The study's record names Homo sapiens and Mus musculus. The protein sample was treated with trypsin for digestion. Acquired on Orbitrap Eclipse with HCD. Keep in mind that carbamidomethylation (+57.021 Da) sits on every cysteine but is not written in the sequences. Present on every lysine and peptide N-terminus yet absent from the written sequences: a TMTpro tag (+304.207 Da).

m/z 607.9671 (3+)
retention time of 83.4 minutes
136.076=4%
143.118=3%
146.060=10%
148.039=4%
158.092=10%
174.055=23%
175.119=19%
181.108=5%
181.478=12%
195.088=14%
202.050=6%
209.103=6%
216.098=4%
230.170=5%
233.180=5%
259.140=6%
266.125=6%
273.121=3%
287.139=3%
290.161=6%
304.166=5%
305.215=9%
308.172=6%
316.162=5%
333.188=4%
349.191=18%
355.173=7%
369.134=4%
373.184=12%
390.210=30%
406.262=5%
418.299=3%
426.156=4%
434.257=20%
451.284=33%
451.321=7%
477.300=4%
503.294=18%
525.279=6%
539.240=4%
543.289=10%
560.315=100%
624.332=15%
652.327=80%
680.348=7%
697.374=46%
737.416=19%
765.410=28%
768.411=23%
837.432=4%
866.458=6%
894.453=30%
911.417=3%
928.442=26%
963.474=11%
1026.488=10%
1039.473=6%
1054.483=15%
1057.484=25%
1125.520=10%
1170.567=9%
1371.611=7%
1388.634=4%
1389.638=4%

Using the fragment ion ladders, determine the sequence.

With m/z 607.9671 and charge 3+, the precursor has a neutral mass of 1820.879 Da.

From the C-terminus, the y series, with water plus one proton (19.018) as its origin:
y1 175.119: +156.101 = R
y3 333.188: +158.069 = a mass that would fit A + S, or G + T
y4 390.210: +57.022 = G
y5 503.294: +113.084 = L/I
y6 560.315: +57.021 = G
y7 697.374: +137.059 = H
y8 768.411: +71.037 = A
y9 928.442: +160.031 = C(+57.02)
y10 1057.484: +129.042 = E
y11 1170.567: +113.083 = L/I
y ion 1388.634: +218.067 = a mass that would fit A + M(+15.99), or M + S
Delta (MH+ - last y): 433.25 = E with the terminal +304.21

Stepping through the b ions from the N-terminus, beginning from a proton (1.007):
b1 434.257: +433.250 = E with the terminal +304.21
b ion 652.327: +218.070 = a mass that would fit A + M(+15.99), or M + S
b ion 765.410: +113.083 = L/I
b ion 894.453: +129.043 = E
b ion 1054.483: +160.030 = C(+57.02)
b ion 1125.520: +71.037 = A

Putting the steps together: E<gap 218.070>LECAHGLG<gap 158.069>R. This is not a full sequence. Mass does not tell L from I, so L stands for either.

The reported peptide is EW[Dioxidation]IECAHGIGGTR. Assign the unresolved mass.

218.070: W[Dioxidation], 218.069 by calculation
158.069: GT, 158.069 by calculation
Its calculated mass is 1820.880 Da, and the precursor gives 1820.879.

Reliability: probable
Ions assigned:
- y1, 175.119
- y3, 333.188
- y4, 390.210
- y5, 503.294
- y6, 560.315
- y7, 697.374
- y7++, 349.191
- y8, 768.411
- y9, 928.442
- y10, 1057.484
- y11, 1170.567
- y12, 1388.634
- b1, 434.257
- b2, 652.327
- b3, 765.410
- b4, 894.453
- b5, 1054.483
- b6, 1125.520
- y1-NH3, 158.092
- y2-NH3, 259.140
- y3-NH3, 316.162
- y4-NH3, 373.184
- y6-NH3, 543.289
- y7-NH3, 680.348
- y9-NH3, 911.417
- y10-H2O, 1039.473
- y12-NH3, 1371.611
- a1, 406.262
- a2, 624.332
- a3, 737.416
- a4, 866.458
- a5, 1026.488
- internal-AH-CO, 181.108
- internal-HG, 195.088
- internal-AH, 209.103
- internal-GGT, 216.098
- internal-AHG, 266.125
- internal-HGI, 308.172
- internal-CAH, 369.134
- internal-CAHG, 426.156
- cleaved tag, 305.215
- y12 isotope, 1389.638